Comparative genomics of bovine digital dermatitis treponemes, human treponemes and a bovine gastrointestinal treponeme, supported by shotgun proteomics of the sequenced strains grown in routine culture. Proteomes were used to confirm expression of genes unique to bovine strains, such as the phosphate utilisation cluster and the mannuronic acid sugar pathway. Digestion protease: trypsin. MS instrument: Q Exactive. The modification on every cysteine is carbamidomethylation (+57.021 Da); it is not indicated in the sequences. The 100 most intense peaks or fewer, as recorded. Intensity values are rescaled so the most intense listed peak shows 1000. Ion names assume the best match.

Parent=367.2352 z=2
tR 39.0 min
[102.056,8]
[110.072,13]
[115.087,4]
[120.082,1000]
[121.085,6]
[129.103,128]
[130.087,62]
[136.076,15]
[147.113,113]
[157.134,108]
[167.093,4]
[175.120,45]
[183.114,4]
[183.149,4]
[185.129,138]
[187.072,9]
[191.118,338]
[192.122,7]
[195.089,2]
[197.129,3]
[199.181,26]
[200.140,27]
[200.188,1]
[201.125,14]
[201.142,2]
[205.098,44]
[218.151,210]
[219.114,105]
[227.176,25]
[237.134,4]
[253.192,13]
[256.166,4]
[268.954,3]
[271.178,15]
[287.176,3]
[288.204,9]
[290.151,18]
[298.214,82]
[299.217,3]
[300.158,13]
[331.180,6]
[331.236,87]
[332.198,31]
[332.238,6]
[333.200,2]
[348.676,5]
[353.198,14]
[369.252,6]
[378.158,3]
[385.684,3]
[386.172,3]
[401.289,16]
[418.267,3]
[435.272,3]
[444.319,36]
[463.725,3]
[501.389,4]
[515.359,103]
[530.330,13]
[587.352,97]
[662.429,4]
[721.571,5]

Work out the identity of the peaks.
147.113: y1; 218.151: y2; 331.236: y3; 444.319: y4; 515.359: y5; 662.429: y6; 219.114: b2; 290.151: b3; 587.352: b6; 129.103: y1-H2O; 130.087: y1-NH3; 200.140: y2-H2O; 201.125: y2-NH3; 191.118: a2; 157.134: AI-CO internal; 185.129: AI internal; 199.181: II-CO internal; 227.176: II internal; 298.214: AII internal; 332.198: FAI internal; 369.252: AIIA internal; 120.082: imm F; 121.085: imm F isotope; 192.122: a2 isotope; 201.142: y2-H2O isotope; 299.217: AII internal isotope; 332.238: y3 isotope; 333.200: FAI internal isotope

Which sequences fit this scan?
#1 AFAIIAK (0.99)

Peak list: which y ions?
y1, y2, y3, y4, y5 and y6.

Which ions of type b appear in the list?
b2, b3 and b6.

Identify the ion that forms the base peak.
Assignment for m/z 120.082: imm F, i.e. the immonium ion of phenylalanine.